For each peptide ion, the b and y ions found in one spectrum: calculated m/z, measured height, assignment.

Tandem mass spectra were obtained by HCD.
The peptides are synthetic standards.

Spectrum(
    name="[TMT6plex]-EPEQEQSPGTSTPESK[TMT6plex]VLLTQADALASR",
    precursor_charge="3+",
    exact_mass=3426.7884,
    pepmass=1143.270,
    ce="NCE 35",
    mz=[175.119, 262.151, 333.188, 359.213, 446.272, 456.266, 517.309, 585.308, 632.336, 703.373, 713.367, 807.991, 831.432, 842.409, 851.507, 932.480, 964.554, 970.468, 1015.078, 1045.564, 1057.500, 1086.047, 1109.118, 1135.581, 1158.648, 1186.155, 1192.123, 1211.574, 1229.671, 1248.665, 1257.716, 1293.700, 1299.189, 1312.622, 1358.222, 1363.219, 1398.737, 1399.654, 1422.251, 1456.250, 1486.772, 1491.769, 1500.702, 1535.299, 1548.311, 1583.830, 1627.346, 1702.006, 1726.797, 1928.101],
    i=[0.170, 0.060, 0.080, 0.990, 0.060, 0.040, 1.000, 0.250, 0.090, 0.100, 0.220, 0.060, 0.160, 0.330, 0.340, 0.340, 0.690, 0.400, 0.130, 0.310, 0.650, 0.250, 0.070, 0.260, 0.390, 0.900, 0.250, 0.040, 0.350, 0.170, 0.230, 0.160, 0.080, 0.070, 0.090, 0.040, 0.030, 0.050, 0.060, 0.230, 0.020, 0.030, 0.080, 0.380, 0.030, 0.020, 0.090, 0.040, 0.040, 0.090],
    annotation=["y1+", "y2+", "y3+", "b1+", "y4+", "b2+", "y5+", "b3+", "y6+", "y7+", "b4+", "y13++", "y8+", "b5+", "y14++", "y9+", "y16++", "b6+", "y17++", "y10+", "b7+", "b16++", "y19++", "b17++", "y11+", "y21++", "b18++", "b9+", "y22++", "b19++", "y12+", "y23++", "b20++", "b10+", "y24++", "b21++", "b22++", "b11+", "y25++", "b23++", "y26++", "b24++", "b12+", "y27++", "b25++", "b26++", "b27++", "y14+", "b14+", "y16+"]
)

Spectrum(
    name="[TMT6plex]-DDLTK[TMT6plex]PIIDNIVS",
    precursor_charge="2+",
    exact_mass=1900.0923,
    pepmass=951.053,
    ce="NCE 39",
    mz=[205.118, 345.197, 460.224, 564.837, 573.308, 621.379, 674.356, 677.921, 735.434, 778.958, 792.456, 848.998, 898.532, 1031.614, 1241.751, 1469.862, 1583.905],
    i=[0.030, 0.270, 0.730, 0.180, 0.160, 0.580, 0.140, 0.200, 1.000, 0.070, 0.770, 0.100, 0.020, 0.080, 0.020, 0.010, 0.010],
    annotation=["y2+", "b1+", "b2+", "b6++", "b3+", "b7++", "b4+", "b8++", "b9++", "y12++", "b10++", "b11++", "b12++", "b5+", "b7+", "b9+", "b10+"]
)

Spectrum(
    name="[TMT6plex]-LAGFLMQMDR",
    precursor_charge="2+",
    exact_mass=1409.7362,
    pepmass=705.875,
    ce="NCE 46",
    mz=[175.119, 290.146, 343.254, 414.291, 421.186, 471.313, 549.245, 618.381, 680.285, 731.465, 793.370, 862.506, 940.438, 997.459, 1068.496],
    i=[1.000, 0.080, 0.440, 0.220, 0.050, 0.560, 0.050, 0.810, 0.050, 0.380, 0.030, 0.060, 0.010, 0.050, 0.070],
    annotation=["y1+", "y2+", "b1+", "b2+", "y3+", "b3+", "y4+", "b4+", "y5+", "b5+", "y6+", "b6+", "y7+", "y8+", "y9+"]
)

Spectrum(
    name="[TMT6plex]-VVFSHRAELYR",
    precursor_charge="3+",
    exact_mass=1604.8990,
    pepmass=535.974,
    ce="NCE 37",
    mz=[175.119, 329.239, 338.182, 400.237, 404.227, 428.307, 451.266, 472.757, 478.287, 513.806, 575.375, 578.327, 580.309, 589.807, 634.869, 639.341, 651.346, 662.407, 716.401, 799.466],
    i=[1.000, 0.175, 0.025, 0.062, 0.050, 0.225, 0.200, 0.050, 0.125, 0.062, 0.162, 0.475, 0.088, 0.075, 0.375, 0.238, 0.500, 0.325, 0.337, 0.062],
    annotation=["y1+", "b1+", "y2+", "b5++", "y6++", "b2+", "y3+", "y7++", "b6++", "b7++", "b3+", "b8++", "y4+", "y9++", "b9++", "y10++", "y5+", "b4+", "b10++", "b5+"]
)

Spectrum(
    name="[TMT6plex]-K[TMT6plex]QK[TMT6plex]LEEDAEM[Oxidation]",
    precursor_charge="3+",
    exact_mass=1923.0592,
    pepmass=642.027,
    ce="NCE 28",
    mz=[166.053, 294.218, 295.096, 358.247, 366.133, 536.876, 657.939, 722.461, 779.974, 815.493, 880.014],
    i=[1.000, 0.069, 0.103, 0.086, 0.052, 0.086, 0.172, 0.103, 0.500, 0.396, 0.741],
    annotation=["y1+", "b1++", "y2+", "b2++", "y3+", "b3++", "b5++", "b6++", "b7++", "b8++", "b9++"]
)

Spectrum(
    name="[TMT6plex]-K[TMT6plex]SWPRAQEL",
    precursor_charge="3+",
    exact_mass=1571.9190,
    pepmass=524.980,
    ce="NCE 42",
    mz=[132.102, 261.145, 294.218, 337.734, 389.203, 430.773, 479.300, 557.350, 587.428, 592.869, 616.341, 656.898, 674.460, 713.394, 860.539, 899.473, 986.505],
    i=[0.305, 0.021, 0.158, 0.316, 0.021, 1.000, 0.084, 0.032, 0.053, 0.274, 0.074, 0.021, 0.063, 0.379, 0.053, 0.084, 0.168],
    annotation=["y1+", "y2+", "b1++", "b2++", "y3+", "b3++", "b4++", "b5++", "b1+", "b6++", "y5+", "b7++", "b2+", "y6+", "b3+", "y7+", "y8+"]
)